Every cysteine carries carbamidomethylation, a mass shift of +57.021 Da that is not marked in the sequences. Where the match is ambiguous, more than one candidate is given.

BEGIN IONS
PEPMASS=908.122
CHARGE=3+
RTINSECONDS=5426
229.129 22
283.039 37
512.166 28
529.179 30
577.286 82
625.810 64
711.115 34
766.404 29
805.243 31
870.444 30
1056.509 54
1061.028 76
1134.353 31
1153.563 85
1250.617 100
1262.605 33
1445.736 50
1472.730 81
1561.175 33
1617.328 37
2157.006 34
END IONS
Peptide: LSSSIDPYDRQPLPPPSSAAAYYAR
How sure: weak
Alternatives: none in contention
Explained peaks: y2-NH3 229.129, y11++ 577.286, y12++ 625.810, y10 1056.509, y11 1153.563, y12 1250.617, b11 1262.605, b13 1472.730

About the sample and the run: Sample source (organism): Sparus aurata. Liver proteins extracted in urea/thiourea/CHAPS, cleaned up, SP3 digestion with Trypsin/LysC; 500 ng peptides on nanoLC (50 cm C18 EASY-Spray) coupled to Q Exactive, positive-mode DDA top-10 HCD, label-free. Recorded for this sample: material: liver; trial: overcrowding; time: 54 days. Protease used: trypsin. Acquisition was done on Q Exactive.